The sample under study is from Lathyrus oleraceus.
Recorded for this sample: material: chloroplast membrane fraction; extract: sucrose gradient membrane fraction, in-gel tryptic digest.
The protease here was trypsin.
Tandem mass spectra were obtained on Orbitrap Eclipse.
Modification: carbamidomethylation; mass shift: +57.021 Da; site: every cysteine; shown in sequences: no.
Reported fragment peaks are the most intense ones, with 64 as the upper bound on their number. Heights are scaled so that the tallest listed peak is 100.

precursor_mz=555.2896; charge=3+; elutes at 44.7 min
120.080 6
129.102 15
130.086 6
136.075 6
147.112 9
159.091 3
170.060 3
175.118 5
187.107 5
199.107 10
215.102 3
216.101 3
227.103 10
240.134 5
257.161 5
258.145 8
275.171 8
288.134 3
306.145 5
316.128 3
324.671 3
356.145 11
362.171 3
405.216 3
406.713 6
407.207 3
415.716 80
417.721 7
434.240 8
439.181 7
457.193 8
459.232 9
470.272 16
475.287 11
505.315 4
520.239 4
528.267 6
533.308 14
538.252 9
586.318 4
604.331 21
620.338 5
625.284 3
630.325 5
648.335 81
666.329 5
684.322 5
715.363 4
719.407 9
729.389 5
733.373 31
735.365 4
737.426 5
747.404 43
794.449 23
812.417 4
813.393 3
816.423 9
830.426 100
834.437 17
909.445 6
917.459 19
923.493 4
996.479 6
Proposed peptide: KSAFVDVSPEETVQK
Match probability: 99%
Not ruled out: none in contention
Mods: none | Formula: C73H118N18O26 | Monoisotopic mass: 1662.8465 Da | Error: +0.3 ppm | Backbone bonds with an ion: 10 of 14 | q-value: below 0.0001 | Measured neutral mass: 1662.847 Da | Order taken from the database: K1-F4, T12-V13
Ion assignments: immonium F = 120.08, y1-H2O = 129.10, y1-NH3 = 130.09, y1 = 147.11, internal VS = 187.11, b2-NH3 = 199.11, internal VD = 215.10, internal PE = 227.10, y2-H2O = 257.16, y2-NH3 = 258.15, y2 = 275.17, internal SAF-H2O = 288.13, internal SAF = 306.15, b6++ = 324.67, internal PEE = 356.15, internal FVD = 362.17, internal SAFV = 405.22, y7-H2O++ = 406.71, y7-NH3++ = 407.21, y7++ = 415.72, b8++ = 417.72, b4 = 434.24, internal PEET = 457.19, y8++ = 459.23, y4 = 475.29, a5 = 505.32, b5 = 533.31, y5-H2O = 586.32, y5 = 604.33, a6 = 620.34, b6-H2O = 630.33, b6 = 648.34, internal PEETVQ = 684.32, y6-H2O = 715.36, a7 = 719.41, b7-H2O = 729.39, y6 = 733.37, b7 = 747.40, y7-H2O = 812.42, y7-NH3 = 813.39, b8-H2O = 816.42, y7 = 830.43, b8 = 834.44, y8 = 917.46